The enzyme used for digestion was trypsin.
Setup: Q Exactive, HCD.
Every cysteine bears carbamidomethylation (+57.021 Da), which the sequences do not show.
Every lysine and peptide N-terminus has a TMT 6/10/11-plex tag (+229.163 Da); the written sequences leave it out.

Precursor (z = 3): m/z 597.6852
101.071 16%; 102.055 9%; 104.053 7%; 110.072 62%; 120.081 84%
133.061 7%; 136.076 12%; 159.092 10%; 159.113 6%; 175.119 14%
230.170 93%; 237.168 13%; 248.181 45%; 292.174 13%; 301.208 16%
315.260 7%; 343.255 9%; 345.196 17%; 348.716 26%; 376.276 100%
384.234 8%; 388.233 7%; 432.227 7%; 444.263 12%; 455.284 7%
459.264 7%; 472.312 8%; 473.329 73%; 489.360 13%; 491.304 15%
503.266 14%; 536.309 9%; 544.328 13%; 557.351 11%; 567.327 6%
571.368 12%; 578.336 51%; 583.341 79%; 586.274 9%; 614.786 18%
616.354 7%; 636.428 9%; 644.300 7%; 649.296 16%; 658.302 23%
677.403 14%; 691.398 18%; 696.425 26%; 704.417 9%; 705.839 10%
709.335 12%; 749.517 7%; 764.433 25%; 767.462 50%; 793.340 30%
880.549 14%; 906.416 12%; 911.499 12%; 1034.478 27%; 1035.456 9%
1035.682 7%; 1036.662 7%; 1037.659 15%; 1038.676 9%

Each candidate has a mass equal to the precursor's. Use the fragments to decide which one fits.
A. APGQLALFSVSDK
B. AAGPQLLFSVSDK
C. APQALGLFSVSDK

APGQLALFSVSDK, option A.

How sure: secure
Fragment assignments: y1 376.276; y2 491.304; y3 578.336; y4 677.403; y5 764.433; y6 911.499; b1 301.208; b3 455.284; b4 583.341; b5 696.425; b6 767.462; b7 880.549; Imm-Q 101.071; Imm-F 120.081; intact tag 230.170